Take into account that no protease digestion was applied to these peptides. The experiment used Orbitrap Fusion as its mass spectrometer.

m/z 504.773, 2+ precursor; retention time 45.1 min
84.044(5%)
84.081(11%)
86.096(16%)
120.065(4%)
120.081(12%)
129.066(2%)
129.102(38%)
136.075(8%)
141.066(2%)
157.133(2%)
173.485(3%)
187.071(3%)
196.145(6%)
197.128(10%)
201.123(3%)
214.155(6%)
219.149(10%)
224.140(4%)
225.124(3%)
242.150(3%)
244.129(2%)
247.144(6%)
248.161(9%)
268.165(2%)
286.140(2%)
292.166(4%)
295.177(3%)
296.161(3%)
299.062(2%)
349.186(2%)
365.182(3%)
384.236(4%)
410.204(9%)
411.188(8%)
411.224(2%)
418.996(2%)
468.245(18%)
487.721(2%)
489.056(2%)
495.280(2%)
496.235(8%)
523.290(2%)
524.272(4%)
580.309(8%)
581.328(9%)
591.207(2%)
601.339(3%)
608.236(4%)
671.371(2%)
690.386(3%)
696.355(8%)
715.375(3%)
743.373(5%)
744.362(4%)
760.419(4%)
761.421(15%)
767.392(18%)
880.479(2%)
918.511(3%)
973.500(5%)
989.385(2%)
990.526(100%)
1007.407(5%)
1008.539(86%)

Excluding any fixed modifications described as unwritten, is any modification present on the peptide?
Modifications to report: none.

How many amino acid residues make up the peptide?
Residue count: 9.

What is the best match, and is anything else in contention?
{"QLADIGYKT": "confident, 99%"}

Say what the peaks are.
- imm. Q-NH3, 84.044
- imm. K-NH3, 84.081
- imm. L/I, 86.096
- y(1), 120.065
- imm. Y, 136.075
- a(2), 214.155
- b(2)-H2O, 224.140
- b(2)-NH3, 225.124
- b(2), 242.150
- y(2), 248.161
- internal DIG, 286.140
- b(3)-H2O, 295.177
- b(3)-NH3, 296.161
- internal GYK, 349.186
- b(4)-H2O, 410.204
- b(4)-NH3, 411.188
- y(3), 411.224
- y(4), 468.245
- b(5)-H2O, 523.290
- b(5)-NH3, 524.272
- b(6)-H2O, 580.309
- y(5), 581.328
- y(6), 696.355
- b(7)-H2O, 743.373
- b(7)-NH3, 744.362
- y(7), 767.392
- y(8), 880.479
- p, 1008.539

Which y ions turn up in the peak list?
y1, y2, y3, y4, y5, y6, y7 and y8.

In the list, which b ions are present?
b2.

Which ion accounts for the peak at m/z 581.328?
m/z 581.328 is identified as y(5), representing the last 5 residues (IGYKT), charge 1+.

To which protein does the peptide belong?
Cytochrome c oxidase assembly protein COX14 (COX14, Q96I36), residues 6 to 14.